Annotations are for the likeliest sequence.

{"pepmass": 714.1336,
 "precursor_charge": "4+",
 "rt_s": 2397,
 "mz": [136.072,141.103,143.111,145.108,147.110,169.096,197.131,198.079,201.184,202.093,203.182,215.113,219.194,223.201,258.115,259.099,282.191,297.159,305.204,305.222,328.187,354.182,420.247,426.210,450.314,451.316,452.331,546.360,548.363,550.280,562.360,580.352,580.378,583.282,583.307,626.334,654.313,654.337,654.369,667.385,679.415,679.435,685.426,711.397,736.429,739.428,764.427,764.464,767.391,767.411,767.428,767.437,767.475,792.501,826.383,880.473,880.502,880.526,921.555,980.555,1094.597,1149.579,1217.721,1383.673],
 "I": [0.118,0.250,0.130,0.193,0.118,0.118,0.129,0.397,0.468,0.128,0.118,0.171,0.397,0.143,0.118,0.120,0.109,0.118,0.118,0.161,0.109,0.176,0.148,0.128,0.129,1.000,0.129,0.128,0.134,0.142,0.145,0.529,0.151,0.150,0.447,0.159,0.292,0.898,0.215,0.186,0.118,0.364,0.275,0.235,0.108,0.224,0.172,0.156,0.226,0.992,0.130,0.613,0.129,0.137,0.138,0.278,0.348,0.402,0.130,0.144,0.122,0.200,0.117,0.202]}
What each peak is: internal IVD 328.187; y1 451.316; y2-H2O 562.360; y2 580.352; b2 583.307; a3 626.334; b3 654.337; y3 679.435; a4 739.428; b4 767.428; y4 792.501; y14^2 880.473; b5 880.502; y5 921.555; b7 1094.597; y8 1217.721; b10 1383.673
Possible identities:
1. [iTRAQ8plex]-YDAIIVDSSDPVGPAQELVEK[iTRAQ8plex] (0.99)
PTMs: an iTRAQ 8-plex tag on the N-terminus and an iTRAQ 8-plex tag on K21
Elemental formula: C113[13C]14H205N29[15N]2O42
Calculated mass: 2852.5269 Da
Explained intensity: 36%
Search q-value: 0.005
Observed mass: 2852.505 Da

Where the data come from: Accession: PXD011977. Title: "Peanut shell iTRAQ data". The sample is from Arachis hypogaea. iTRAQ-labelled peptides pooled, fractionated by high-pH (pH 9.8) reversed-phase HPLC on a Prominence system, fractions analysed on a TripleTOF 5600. Digestion of the proteins employed trypsin. The instrument was TripleTOF 5600.